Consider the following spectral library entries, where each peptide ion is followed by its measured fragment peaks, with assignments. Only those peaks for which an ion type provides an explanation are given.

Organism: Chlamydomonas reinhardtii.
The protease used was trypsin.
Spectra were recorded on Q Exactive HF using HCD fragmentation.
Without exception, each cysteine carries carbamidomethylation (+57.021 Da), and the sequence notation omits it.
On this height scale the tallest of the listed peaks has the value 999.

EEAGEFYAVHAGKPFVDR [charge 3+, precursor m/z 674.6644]
101.07   154 "int. AG-CO"
102.06   570 "a1"
110.07   488 "Imm-H"
120.08   464 "Imm-F"
129.07   554 "int. AG"
136.08   214 "Imm-Y"
175.12   958 "y1"
187.07   758 "int. GE"
209.10   278 "int. HA"
231.10   901 "a2"
237.13   158 "int. VH"
241.08   747 "b2-H2O"
258.11   600 "int. EAG"
259.09   618 "b2"
273.12   167 "y2-NH3"
283.14   219 "int. FY-CO"
308.17   214 "int. AVH"
311.14   326 "int. FY"
312.12   742 "b3-H2O"
317.17   219 "y5++"
334.14   254 "int. GEF"
369.14   426 "b4-H2O"
382.18   359 "int. FYA"
394.22   157 "int. HAGK"
513.78   873 "y9++"
563.31   297 "y10++"
598.83   416 "y11++"
633.34   999 "y5"
680.36   440 "y12++"
680.87   451 "y12++ isotope"
753.90   522 "y13++"
818.45   949 "y7"
846.93   348 "y15++"
882.44   518 "y16++"
889.49   871 "y8"
1026.55   973 "y9"
1125.62   291 "y10"
Chance of being right: 99%

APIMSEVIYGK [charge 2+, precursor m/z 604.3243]
129.10   281 "y1-H2O"
130.09   125 "y1-NH3"
136.08   313 "Imm-Y"
141.10   890 "a2"
147.11   224 "y1"
169.10   999 "b2"
186.12   77 "y2-H2O"
204.13   455 "y2"
282.18   271 "b3"
316.15   207 "int. SEV"
348.12   146 "int. MSE"
367.20   789 "y3"
429.23   138 "int. SEVI"
447.19   144 "int. MSEV"
480.28   211 "y4"
568.80   213 "y10++"
579.35   127 "y5"
795.43   363 "y7"
926.47   639 "y8"
1039.54   192 "y9"
Chance of being right: 99%

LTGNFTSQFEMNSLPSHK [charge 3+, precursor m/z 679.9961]
101.07   223 "Imm-Q"
102.06   113 "Imm-E"
104.05   158 "Imm-M"
110.07   238 "Imm-H"
120.08   751 "Imm-F"
147.11   69 "y1"
172.07   136 "int. GN"
187.14   528 "a2"
197.13   90 "b2-H2O"
202.08   79 "int. NS"
215.14   281 "b2"
216.10   172 "int. SQ"
225.10   58 "int. SH"
249.12   93 "int. FT"
254.15   87 "b3-H2O"
266.16   89 "y2-H2O"
273.12   136 "int. TGN"
277.12   87 "int. FE"
284.17   188 "y2"
304.14   65 "int. PSH-H2O"
319.14   93 "int. GNF"
322.15   72 "int. PSH"
363.17   59 "int. NFT"
371.20   111 "y3"
420.19   94 "int. TGNF"
450.25   147 "y4-H2O"
468.26   999 "y4"
533.27   52 "b5"
581.34   141 "y5"
668.38   155 "y6"
765.38   51 "y7-NH3"
782.42   246 "y7"
849.42   69 "b8"
913.46   231 "y8"
1024.49   60 "y9-H2O"
1042.50   162 "y9"
1189.57   162 "y10"
1404.66   82 "y12"
Chance of being right: 99%

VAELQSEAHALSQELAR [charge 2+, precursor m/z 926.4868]
101.07   119 "Imm-Q"
102.06   103 "Imm-E"
110.07   229 "Imm-H"
143.12   172 "a2"
171.11   667 "b2"
173.13   119 "int. LS-CO"
175.12   448 "y1"
201.09   144 "int. AE"
201.12   118 "int. LS"
242.15   189 "int. LQ"
246.16   136 "y2"
300.16   999 "b3"
359.24   142 "y3"
385.24   112 "a4"
413.24   220 "b4"
488.28   122 "y4"
656.34   121 "y12++"
703.37   528 "y6"
711.36   105 "y13-H2O++"
711.85   116 "y13-NH3++"
712.35   145 "y13-NH3++ isotope"
720.36   119 "y13++"
776.91   202 "y14++"
816.45   510 "y7"
832.42   100 "y15-H2O++"
841.42   109 "y15++"
887.49   793 "y8"
917.96   155 "p-NH3++"
965.47   195 "b9"
1024.55   660 "y9"
1036.50   126 "b10"
1095.59   512 "y10"
1224.64   251 "y11"
1311.66   703 "y12"
1439.72   306 "y13"
Chance of being right: 99%